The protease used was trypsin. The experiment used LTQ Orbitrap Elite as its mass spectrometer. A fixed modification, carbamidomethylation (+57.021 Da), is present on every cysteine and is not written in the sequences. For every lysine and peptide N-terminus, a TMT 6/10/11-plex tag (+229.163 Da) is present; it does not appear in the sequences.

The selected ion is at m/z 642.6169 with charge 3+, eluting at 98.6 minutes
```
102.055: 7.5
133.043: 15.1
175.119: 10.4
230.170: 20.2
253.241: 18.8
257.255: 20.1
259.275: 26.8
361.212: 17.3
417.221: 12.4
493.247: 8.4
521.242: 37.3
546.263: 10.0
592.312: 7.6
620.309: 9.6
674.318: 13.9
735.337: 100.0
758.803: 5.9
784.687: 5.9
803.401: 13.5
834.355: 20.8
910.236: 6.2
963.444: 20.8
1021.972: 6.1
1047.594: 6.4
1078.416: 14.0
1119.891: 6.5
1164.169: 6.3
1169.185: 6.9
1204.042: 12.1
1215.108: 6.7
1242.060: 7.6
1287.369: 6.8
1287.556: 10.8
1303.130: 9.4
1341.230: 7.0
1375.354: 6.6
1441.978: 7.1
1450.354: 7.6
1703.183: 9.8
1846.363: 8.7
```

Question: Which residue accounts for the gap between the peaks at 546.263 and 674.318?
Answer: The peaks are 128.055 apart, matching glutamine (Q) with residue mass 128.059.

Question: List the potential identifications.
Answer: MCVDIDECQEQNR, firm

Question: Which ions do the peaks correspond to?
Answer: 102.055 imm E; 133.043 imm C(cam); 175.119 y1+; 230.170 whole tag; 361.212 b1+; 417.221 y3+; 493.247 a2+; 521.242 b2+; 546.263 y4+; 592.312 a3+; 620.309 b3+; 674.318 y5+; 735.337 b4+; 834.355 y6+; 963.444 b6+; 1078.416 y8+

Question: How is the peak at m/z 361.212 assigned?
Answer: What appears at m/z 361.212 is b1+, namely the first residue (M), charge 1+.

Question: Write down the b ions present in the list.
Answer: b1, b2, b3, b4 and b6.